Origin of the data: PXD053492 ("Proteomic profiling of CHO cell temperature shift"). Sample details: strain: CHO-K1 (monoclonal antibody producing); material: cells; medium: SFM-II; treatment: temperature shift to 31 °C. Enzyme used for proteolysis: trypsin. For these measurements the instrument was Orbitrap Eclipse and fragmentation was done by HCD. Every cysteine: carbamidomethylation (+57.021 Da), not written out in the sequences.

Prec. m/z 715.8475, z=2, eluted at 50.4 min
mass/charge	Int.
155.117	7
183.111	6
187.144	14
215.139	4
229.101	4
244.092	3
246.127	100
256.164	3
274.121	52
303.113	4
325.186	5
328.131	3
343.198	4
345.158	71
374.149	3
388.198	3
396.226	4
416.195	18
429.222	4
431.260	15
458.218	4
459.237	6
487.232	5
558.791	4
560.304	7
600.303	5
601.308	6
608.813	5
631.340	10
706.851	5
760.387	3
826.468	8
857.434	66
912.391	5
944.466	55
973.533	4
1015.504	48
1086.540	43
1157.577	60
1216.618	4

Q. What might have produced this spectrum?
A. CLAAASPEAEGGGLK
Conf.: almost certain
Alternative assignments: none

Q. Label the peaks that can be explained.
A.
- internal-EGG, 244.092
- a2, 246.127
- internal-LAA, 256.164
- b2, 274.121
- b3, 345.158
- a4, 388.198
- b4, 416.195
- y9++, 429.222
- y5, 431.260
- a5, 459.237
- b5, 487.232
- y6, 560.304
- y7, 631.340
- precursor-H2O++, 706.851
- y8, 760.387
- y9, 857.434
- y10, 944.466
- y11, 1015.504
- y12, 1086.540
- y13, 1157.577

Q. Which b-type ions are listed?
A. b2, b3, b4 and b5.